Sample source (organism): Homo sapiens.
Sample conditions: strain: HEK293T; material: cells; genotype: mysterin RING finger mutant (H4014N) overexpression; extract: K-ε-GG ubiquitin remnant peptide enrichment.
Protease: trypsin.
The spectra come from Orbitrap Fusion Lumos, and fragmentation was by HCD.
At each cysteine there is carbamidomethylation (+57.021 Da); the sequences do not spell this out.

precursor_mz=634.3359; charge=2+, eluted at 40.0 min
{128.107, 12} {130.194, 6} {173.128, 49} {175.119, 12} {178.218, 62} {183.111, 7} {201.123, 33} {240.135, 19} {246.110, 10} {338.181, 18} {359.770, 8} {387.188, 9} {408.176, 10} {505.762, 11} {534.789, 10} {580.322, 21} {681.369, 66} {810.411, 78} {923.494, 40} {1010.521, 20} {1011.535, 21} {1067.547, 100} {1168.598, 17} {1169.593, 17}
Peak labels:
a2 173.128
y1 175.119
b2-H2O 183.111
b2 201.123
b3-H2O 240.135
internal-TGS 246.110
y2 338.181
internal-GSLE 387.188
y7++ 505.762
y3 580.322
y4 681.369
y5 810.411
y6 923.494
y7 1010.521
y8 1067.547
y9 1168.598
y9 iso1 1169.593
Matches:
#1 VTGSLETK(gg)YR	99%
Modifications: a diglycine remnant of ubiquitin on K8; Chemical formula: C54H90N16O19; Calculated monoisotopic mass: 1266.6568 Da; Intensity explained: 80%; Cleavages seen: 9 of 9; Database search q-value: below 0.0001; Protein: Non-selective voltage-gated ion channel VDAC1 (VDAC1, P21796); Organism: Homo sapiens; Measured neutral mass: 1266.657 Da